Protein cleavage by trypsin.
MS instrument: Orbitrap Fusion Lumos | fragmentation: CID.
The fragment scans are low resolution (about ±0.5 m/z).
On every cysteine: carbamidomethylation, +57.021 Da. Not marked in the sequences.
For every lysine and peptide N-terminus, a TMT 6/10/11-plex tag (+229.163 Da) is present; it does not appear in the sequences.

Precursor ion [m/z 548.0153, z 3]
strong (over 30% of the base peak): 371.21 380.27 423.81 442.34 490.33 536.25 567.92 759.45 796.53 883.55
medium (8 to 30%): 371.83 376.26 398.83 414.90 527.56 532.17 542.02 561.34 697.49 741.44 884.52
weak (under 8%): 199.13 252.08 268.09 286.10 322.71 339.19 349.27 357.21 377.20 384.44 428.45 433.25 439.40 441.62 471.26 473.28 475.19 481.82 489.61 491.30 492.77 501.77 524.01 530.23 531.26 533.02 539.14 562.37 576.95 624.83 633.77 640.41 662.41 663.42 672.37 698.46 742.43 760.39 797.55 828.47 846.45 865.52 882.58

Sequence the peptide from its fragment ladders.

Precursor: m/z 548.0153; charge: 3+; neutral mass: 1641.024 Da.

Series: y; read from: C-terminus; start: water plus a proton (19.018):
y1 376.26: +357.24 = K(+229.16)
y2 490.33: +114.07 = N
y3 561.34: +71.01 = A
y4 662.41: +101.07 = T
y5 759.45: +97.04 = P
y6 846.45: +87.00 = S
MH+ - last y ion: 795.58 = unidentified residues

From the N-terminus, the b series, with one proton (1.007) as its origin:
b? 527.56: +526.55 = perhaps C(+57.02) + H, after taking off the terminal +229.16 (order unknown)
b? 640.41: +112.85 = L/I
b? 697.49: +57.08 = G
b? 796.53: +99.04 = V
b? 883.55: +87.02 = S

Partial sequence: [gap 526.55]LGVSPTANK. I and L are not distinguished.

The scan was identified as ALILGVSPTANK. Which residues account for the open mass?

526.55: [+229.1629]-ALI, 526.368 by calculation
The peptide's calculated mass is 1641.023 Da.

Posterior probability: 0.99
Ion assignments: y1 at 376.26, y1 isotope at 377.20, y5++ at 380.27, b6++ at 398.83, y6-H2O++ at 414.90, y6++ at 423.81, b7-H2O++ at 433.25, b7++ at 442.34, b8-H2O++ at 481.82, y2 at 490.33, y2 isotope at 491.30, y8++ at 501.77, b3 at 527.56, y3 at 561.34, y3 isotope at 562.37, b10-H2O++ at 567.92, b10++ at 576.95, b11-H2O++ at 624.83, b4 at 640.41, y4 at 662.41, y4 isotope at 663.42, b5 at 697.49, b5 isotope at 698.46, y5-H2O at 741.44, y5 at 759.45, y5 isotope at 760.39, b6 at 796.53, b6 isotope at 797.55, y6-H2O at 828.47, y6 at 846.45, b7-H2O at 865.52, b7 at 883.55, b7 isotope at 884.52